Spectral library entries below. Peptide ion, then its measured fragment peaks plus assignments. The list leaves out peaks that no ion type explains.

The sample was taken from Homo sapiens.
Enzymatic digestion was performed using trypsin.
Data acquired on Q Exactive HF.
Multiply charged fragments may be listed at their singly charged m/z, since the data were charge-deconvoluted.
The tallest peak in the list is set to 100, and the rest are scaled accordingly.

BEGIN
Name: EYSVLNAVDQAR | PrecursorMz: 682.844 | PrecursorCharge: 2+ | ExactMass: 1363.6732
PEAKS
159.113,"17" SV-CO internal
171.112,"17" AV internal
175.118,"24" y1+
187.108,"12" SV internal
265.118,"48" a2+
275.102,"16" b2-H2O+
293.111,"11" b2+
357.184,"10" y3-NH3+
362.134,"44" b3-H2O+
374.213,"40" y3+
461.202,"12" b4-H2O+
489.242,"21" y4+
588.310,"26" y5+
659.352,"48" y6+
756.364,"17" y7-NH3+
773.387,"97" y7+
869.439,"11" y8-NH3+
886.471,"100" y8+
985.542,"21" y9+
1072.574,"47" y10+
END
Estimated probability: 0.99